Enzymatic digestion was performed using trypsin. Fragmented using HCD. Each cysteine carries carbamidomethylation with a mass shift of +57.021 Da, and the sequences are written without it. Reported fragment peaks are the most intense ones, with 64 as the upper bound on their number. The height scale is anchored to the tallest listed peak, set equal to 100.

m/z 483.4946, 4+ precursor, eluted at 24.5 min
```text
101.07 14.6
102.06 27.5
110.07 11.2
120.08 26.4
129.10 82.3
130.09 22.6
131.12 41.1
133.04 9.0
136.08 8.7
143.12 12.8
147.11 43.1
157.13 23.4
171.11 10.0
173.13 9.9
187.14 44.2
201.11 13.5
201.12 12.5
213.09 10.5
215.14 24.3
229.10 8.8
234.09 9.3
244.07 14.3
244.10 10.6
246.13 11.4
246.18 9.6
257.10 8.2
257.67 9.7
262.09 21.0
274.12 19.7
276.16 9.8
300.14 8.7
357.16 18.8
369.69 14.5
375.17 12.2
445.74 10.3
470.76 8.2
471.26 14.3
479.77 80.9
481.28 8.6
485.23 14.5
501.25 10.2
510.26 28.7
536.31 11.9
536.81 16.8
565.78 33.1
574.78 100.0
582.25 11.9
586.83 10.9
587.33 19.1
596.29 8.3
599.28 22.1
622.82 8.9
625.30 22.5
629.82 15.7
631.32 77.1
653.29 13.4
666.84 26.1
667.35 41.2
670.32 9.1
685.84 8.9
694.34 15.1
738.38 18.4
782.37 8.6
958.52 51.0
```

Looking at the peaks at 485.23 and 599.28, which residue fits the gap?
Observed 114.05, residue mass 114.04, matched to asparagine (N).

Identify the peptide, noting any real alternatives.
QDLQNALEESERNKEK
Estimated confidence: very high, 99%

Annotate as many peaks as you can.
574.78 y9++
129.10 y1-H2O
631.32 y10++
147.11 y1
667.35 y11++ iso1
565.78 y9-H2O++
510.26 y8++
102.06 imm(E)
666.84 y11++
130.09 y1-NH3
599.28 b5
101.07 a1
485.23 b4
653.29 b6-NH3
582.25 b5-NH3
445.74 y7++
501.25 y8-H2O++
276.16 y2
670.32 b6

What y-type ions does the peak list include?
y1, y2, y7, y8, y9, y10 and y11.

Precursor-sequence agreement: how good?
Taking 483.4921 as the calculated m/z, the error equals +5.2 ppm.

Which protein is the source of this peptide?
Ankycorbin (RAI14, Q9P0K7), residues 537 to 552.

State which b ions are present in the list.
b4, b5 and b6.